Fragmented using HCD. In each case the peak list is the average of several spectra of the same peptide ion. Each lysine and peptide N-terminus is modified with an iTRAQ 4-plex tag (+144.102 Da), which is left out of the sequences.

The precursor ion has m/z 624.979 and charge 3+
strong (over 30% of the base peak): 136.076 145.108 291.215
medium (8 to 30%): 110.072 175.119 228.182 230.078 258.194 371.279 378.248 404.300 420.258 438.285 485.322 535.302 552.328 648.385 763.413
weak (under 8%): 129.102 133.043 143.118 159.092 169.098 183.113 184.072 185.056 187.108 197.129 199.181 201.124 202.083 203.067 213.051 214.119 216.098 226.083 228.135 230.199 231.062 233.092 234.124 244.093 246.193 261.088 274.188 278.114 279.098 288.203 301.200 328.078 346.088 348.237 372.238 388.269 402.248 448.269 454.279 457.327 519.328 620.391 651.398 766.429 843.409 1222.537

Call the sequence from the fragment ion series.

Neutral precursor mass: 1871.915 Da, from m/z 624.979 at charge 3+.

The y series goes from the C-terminus, and its starting value is water plus a proton (19.018):
y1 291.215: +272.197 = K(+144.10)
y2 438.285: +147.070 = F
y3 552.328: +114.043 = N
y4 651.398: +99.070 = V
y5 766.429: +115.031 = D
What is left from the last y ion to MH+: 1106.49 = an unassigned stretch

The b ions, taken from the N-terminus, build up from a proton (1.007):
b1 258.194: +257.187 = L/I with the terminal +144.10
b2 371.279: +113.085 = L/I
b3 485.322: +114.043 = N
b4 648.385: +163.063 = Y
b5 763.413: +115.028 = D
b? 1222.537: +459.124 = an unassigned stretch

Given the precursor mass, the b ion at 763.413 and the y ion at 766.429 break bonds that are 344.09 apart: an unassigned stretch

Result: LLNYD[344.09]DVNFK, incomplete where a mass is shown. Any L could be I.

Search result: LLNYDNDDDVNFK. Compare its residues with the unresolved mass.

NDD accounts for the 344.09 gap (calc. 344.097).
Whole peptide: calculated 1871.914 Da, measured 1871.915.

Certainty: high
Assignments: 291.215 [y1+]; 438.285 [y2+]; 552.328 [y3+]; 651.398 [y4+]; 766.429 [y5+]; 258.194 [b1+]; 371.279 [b2+]; 485.322 [b3+]; 648.385 [b4+]; 763.413 [b5+]; 1222.537 [b9+]; 274.188 [y1-NH3+]; 535.302 [y3-NH3+]; 230.199 [a1+]; 457.327 [a3+]; 620.391 [a4+]; 202.083 [int DN-CO]; 203.067 [int DD-CO]; 214.119 [int VN]; 228.135 [int LN]; 230.078 [int DN]; 231.062 [int DD]; 278.114 [int NY]; 279.098 [int YD]; 346.088 [int DDD]; 136.076 [Y immonium]; 145.108 [cleaved tag]